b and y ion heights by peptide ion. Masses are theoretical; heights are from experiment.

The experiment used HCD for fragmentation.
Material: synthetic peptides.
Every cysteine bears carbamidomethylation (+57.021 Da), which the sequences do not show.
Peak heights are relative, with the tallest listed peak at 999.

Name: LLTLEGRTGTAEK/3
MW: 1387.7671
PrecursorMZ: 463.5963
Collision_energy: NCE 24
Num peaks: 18
147.113 19 y1
227.175 91 b2
276.155 6 y2
328.223 12 b3
347.193 2 y3
410.220 25 y8(2+)
448.240 2 y4
474.741 62 y9(2+)
505.262 4 y5
521.798 2 b10(2+)
531.283 93 y10(2+)
581.807 999 y11(2+)
606.309 4 y6
621.838 2 b12(2+)
638.349 184 y12(2+)
819.432 8 y8
948.474 12 y9
1061.559 3 y10

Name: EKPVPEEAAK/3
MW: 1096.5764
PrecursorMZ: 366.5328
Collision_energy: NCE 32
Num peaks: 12
147.113 999 y1
218.150 784 y2
258.145 629 b2
289.187 793 y3
322.666 674 y6(2+)
355.198 283 b3
418.230 750 y4
454.266 591 b4
547.272 803 y5
551.319 38 b5
644.325 650 y6
680.361 27 b6

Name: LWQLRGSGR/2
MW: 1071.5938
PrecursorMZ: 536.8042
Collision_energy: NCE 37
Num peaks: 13
175.119 998 y1
232.140 90 y2
300.171 999 b2
323.193 147 y6(2+)
376.194 755 y4
387.222 297 y7(2+)
428.229 291 b3
480.262 534 y8(2+)
532.295 80 y5
645.379 87 y6
697.414 130 b5
773.438 125 y7
898.489 311 b8

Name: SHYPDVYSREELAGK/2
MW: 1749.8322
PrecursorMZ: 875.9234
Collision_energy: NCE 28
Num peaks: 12
204.134 49 y2
225.098 558 b2
388.162 713 b3
600.241 76 b5
763.878 375 y13(2+)
774.360 132 b13(2+)
832.407 87 y14(2+)
1052.537 61 y9
1151.605 103 y10
1363.685 999 y12
1476.675 50 b12
1526.749 213 y13

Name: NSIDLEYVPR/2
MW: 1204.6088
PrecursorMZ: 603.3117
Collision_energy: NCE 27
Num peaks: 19
175.119 22 y1
202.082 295 b2
272.172 269 y2
315.166 195 b3
371.240 117 y3
388.719 16 y6(2+)
430.193 107 b4
502.774 28 y8(2+)
534.303 284 y4
543.277 19 b5
546.290 4 y9(2+)
663.346 334 y5
672.320 19 b6
776.430 279 y6
835.383 11 b7
891.457 999 y7
934.452 8 b8
1004.541 339 y8
1091.573 26 y9

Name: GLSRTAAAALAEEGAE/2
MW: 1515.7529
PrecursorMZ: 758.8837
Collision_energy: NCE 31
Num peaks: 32
148.060 727 y1
171.113 19 b2
219.098 378 y2
276.119 258 y3
364.706 36 b8(2+)
400.225 406 b9(2+)
405.162 324 y4
414.246 43 b4
456.767 683 b10(2+)
492.285 601 b11(2+)
515.294 37 b5
534.204 138 y5
556.807 283 b12(2+)
586.331 133 b6
605.241 117 y6
621.328 102 b13(2+)
649.839 122 b14(2+)
657.368 247 b7
685.357 28 b15(2+)
718.325 62 y7
728.405 395 b8
789.362 26 y8
799.442 921 b9
860.400 14 y9
912.526 999 b10
983.563 775 b11
1112.606 554 b12
1241.648 322 b13
1259.623 6 y13
1298.670 166 b14
1346.655 12 y14
1369.707 28 b15